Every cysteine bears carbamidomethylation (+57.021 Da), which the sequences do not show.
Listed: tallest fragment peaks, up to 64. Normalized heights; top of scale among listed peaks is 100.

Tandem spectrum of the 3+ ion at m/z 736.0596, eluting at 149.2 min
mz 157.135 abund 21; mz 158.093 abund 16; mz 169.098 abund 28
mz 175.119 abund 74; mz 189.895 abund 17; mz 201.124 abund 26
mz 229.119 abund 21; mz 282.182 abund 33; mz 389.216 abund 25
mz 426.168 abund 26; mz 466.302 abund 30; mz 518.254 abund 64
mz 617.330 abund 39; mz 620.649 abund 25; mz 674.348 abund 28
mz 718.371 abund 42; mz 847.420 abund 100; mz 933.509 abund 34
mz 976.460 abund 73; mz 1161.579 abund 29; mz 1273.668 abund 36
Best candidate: LDYFLPAILALEETVEVDR 0.99
Elemental formula: C102H160N22O32 | Monoisotopic mass: 2205.1569 Da | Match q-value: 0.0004 | Order not fixed by the main ion series: L1-D2, Y3-I8, L9-L11, V17-D18
Marked peaks:
158.093 → y1-NH3
169.098 → PA internal
175.119 → y1
201.124 → a2
229.119 → b2
282.182 → LPA internal
389.216 → y3
426.168 → DYF internal
466.302 → PAILA internal
518.254 → y4
617.330 → y5
718.371 → y6
847.420 → y7
933.509 → b8
976.460 → y8
1273.668 → y11

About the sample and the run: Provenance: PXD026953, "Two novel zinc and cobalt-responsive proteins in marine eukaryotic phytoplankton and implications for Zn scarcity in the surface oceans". Conditions of this sample: organism: Thalassiosira pseudonana; strain: CCMP1335; material: whole cells; treatment: cobalt added (no zinc); time: log phase; medium: EDTA-buffered trace metal seawater medium. The protease used was trypsin. Data acquired on Q Exactive.